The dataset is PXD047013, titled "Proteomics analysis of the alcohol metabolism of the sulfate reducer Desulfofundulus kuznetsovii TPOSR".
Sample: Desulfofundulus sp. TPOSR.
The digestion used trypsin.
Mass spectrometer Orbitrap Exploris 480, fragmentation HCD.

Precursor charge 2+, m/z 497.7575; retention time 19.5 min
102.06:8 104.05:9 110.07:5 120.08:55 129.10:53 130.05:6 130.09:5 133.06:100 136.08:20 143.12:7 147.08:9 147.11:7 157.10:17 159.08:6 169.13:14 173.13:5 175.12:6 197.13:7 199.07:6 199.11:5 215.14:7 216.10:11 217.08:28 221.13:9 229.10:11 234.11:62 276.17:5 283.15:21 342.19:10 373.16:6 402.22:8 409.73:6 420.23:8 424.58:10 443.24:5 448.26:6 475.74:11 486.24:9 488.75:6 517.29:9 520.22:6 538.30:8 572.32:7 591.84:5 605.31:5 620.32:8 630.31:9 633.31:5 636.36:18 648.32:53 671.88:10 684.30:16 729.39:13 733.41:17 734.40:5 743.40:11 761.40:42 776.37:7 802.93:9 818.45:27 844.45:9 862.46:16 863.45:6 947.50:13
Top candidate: KFGSPMITN
Estimated probability: 0.99
Mods: none; Precursor error: +5.1 ppm; Cleavages seen: 6 of 8; Stretches of unproven order: K1-F2, G3-S4
Annotated peaks: 133.06 y1, 234.11 y2, 276.17 b2, 420.23 b4, 517.29 b5, 648.32 b6, 761.40 b7, 862.46 b8, 216.10 y2-H2O, 217.08 y2-NH3, 402.22 b4-H2O, 630.31 b6-H2O, 743.40 b7-H2O, 844.45 b8-H2O, 733.41 a7, 488.75 parent-H2O 2+, 197.13 internal-IT-H2O, 215.14 internal-IT, 229.10 internal-PM, 342.19 internal-PMI, 373.16 internal-GSPM, 443.24 internal-PMIT, 104.05 Imm-M, 120.08 Imm-F